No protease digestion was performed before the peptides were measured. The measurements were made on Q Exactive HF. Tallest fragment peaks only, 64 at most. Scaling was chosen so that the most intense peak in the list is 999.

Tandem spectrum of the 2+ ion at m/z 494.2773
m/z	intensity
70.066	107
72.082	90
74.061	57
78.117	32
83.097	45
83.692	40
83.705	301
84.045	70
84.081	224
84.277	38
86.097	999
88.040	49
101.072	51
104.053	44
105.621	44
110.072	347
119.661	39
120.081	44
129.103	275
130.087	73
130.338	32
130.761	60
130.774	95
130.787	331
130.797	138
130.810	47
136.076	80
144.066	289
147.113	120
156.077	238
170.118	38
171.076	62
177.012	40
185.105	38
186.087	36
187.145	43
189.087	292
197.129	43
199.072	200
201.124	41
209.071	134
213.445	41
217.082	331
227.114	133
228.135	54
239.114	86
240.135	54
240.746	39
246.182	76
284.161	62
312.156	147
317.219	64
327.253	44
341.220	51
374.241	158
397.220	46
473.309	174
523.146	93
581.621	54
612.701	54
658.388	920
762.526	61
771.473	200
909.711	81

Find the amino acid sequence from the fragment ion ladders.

The precursor, m/z 494.2773 with charge state 2+, has neutral mass 986.540 Da.

y series, read from the C-terminus, starting from water plus a proton (19.018):
y1 147.113: +128.095 = K
y2 246.182: +99.069 = V
y3 317.219: +71.037 = A
y4 374.241: +57.022 = G
y5 473.309: +99.068 = V
y7 658.388: +185.079 = possibly A + N, or G + Q
y8 771.473: +113.085 = L/I
What is left from the last y ion to MH+: 216.07 = possibly C + L/I, or D + T, or E + S

These singly charged ions give only part of the sequence: <216.07>L<185.079>VGAVK. L stands for leucine or isoleucine, which have the same mass.

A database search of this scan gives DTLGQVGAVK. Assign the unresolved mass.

Gap 216.07 -> DT (216.075)
Gap 185.079 -> GQ (185.080)
Its calculated mass is 986.540 Da, and the precursor gives 986.540.

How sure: firm
Peaks accounted for: y1 = 147.113, y2 = 246.182, y3 = 317.219, y4 = 374.241, y5 = 473.309, y7 = 658.388, y8 = 771.473, b2 = 217.082, y1-H2O = 129.103, y1-NH3 = 130.087, b2-H2O = 199.072, b3-H2O = 312.156, a1 = 88.040, a2 = 189.087, internal GQ = 186.087, internal QV = 228.135, V immonium = 72.082, T immonium = 74.061, Q-NH3 immonium = 84.045, K-NH3 immonium = 84.081, L/I immonium = 86.097, Q immonium = 101.072